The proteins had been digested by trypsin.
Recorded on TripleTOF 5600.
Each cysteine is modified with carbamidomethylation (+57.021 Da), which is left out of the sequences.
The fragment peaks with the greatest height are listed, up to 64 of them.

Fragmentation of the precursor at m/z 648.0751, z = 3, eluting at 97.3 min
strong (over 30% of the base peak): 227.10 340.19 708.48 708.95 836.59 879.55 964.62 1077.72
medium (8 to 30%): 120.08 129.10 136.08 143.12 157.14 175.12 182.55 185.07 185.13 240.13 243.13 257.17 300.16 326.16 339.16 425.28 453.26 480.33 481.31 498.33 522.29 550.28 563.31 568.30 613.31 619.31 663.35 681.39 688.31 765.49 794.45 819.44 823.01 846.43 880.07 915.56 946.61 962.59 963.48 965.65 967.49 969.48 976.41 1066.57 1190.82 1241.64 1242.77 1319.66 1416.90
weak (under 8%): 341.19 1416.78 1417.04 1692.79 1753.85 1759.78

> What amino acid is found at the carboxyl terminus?
R, that is, arginine.

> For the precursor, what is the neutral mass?
1941.203 Da, i.e. (m/z − 1.00728) × 3.

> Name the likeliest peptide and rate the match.
LALDLPELIQKPIPLLR 99%

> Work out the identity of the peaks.
a2	157.14
y1	175.12
b2	185.13
internal-EL	243.13
internal-LPE	340.19
y4-17	481.31
y4	498.33
y6	708.48
y12^2+	708.95
y13^2+	765.49
y14^2+	823.01
y15^2+	879.55
y8	964.62
y9	1077.72
y10	1190.82
y12	1416.90

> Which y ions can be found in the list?
y1, y4, y6, y8, y9, y10, y12, y13, y14 and y15.

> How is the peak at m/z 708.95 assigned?
The peak at m/z 708.95 is y12^2+: the last 12 residues (PELIQKPIPLLR), charge 2+.

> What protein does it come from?
poly(ADP-ribose) glycohydrolase (A0A8C2BLU5), residues 268 to 284 (not unique: other genes encoding it, 5).

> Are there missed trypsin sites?
None were missed.